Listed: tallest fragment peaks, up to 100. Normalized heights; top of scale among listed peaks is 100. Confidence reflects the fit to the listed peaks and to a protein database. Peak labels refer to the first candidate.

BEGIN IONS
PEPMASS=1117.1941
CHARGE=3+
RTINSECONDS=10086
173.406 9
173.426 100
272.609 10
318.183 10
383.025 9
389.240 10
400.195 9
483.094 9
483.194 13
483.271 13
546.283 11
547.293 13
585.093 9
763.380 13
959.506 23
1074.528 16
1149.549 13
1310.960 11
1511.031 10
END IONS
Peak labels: 959.506 y(9) | 1074.528 y(10) | 763.380 y(7) | 546.283 b(5) | 318.183 b(3) | 389.240 y(3)
Call: AVFIDIVTSAAEEAEEAAAEEEDPVTN[+0.9840]GTIEK - about even

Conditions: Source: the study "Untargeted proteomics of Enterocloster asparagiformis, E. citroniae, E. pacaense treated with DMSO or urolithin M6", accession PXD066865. The sample: material: cell lysate; treatment: vehicle (DMSO); time: 4 h. Cleavage enzyme: trypsin. Instrument | Orbitrap Fusion.